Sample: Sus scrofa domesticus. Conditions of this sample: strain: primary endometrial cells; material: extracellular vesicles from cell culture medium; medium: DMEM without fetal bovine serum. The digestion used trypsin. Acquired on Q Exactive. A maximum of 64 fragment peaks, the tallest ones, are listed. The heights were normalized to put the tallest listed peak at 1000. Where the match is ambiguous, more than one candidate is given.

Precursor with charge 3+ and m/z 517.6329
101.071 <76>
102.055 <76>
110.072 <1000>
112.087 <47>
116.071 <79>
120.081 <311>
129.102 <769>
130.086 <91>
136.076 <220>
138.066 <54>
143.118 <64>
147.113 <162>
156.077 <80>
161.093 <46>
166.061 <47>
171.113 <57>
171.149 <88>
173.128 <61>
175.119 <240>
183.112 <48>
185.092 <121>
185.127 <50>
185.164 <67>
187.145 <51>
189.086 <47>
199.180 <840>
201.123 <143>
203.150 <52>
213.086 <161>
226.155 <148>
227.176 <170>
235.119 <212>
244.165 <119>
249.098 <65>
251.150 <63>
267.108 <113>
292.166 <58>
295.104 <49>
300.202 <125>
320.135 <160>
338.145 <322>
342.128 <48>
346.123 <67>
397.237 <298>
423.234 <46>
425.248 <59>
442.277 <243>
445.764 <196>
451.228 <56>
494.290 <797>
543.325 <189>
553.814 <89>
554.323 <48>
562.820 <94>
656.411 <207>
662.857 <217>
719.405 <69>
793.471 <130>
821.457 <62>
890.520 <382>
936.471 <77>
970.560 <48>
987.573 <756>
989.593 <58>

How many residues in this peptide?
A total of 14 residues.

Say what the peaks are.
y1+ = 175.119, y4+ = 442.277, y5+ = 543.325, y6+ = 656.411, y7+ = 793.471, y7++ = 397.237, y8+ = 890.520, y8++ = 445.764, y9+ = 987.573, y9++ = 494.290, y10++ = 562.820, y12++ = 662.857, y13++ = 719.405, b2+ = 227.176, y4-NH3+ = 425.248, y10-H2O++ = 553.814, a2+ = 199.180, int(GI-CO) = 143.118, int(GI) = 171.113, int(IA) = 185.127, int(HP) = 235.119, int(EH-H2O) = 249.098, int(HL) = 251.150, int(EH) = 267.108, int(AEH-H2O) = 320.135, int(AEH) = 338.145, int(IAEH) = 451.228, immonium E = 102.055, immonium H = 110.072, immonium R-NH3 = 112.087

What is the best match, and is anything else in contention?
LIAEHPPHLTPGIR
Reliability: secure, 99%

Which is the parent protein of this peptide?
Phosphoserine phosphatase (PSPH, D0G7E3), residues 85 to 98; number of other genes with the same peptide: 1.

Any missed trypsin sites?
No missed cleavages.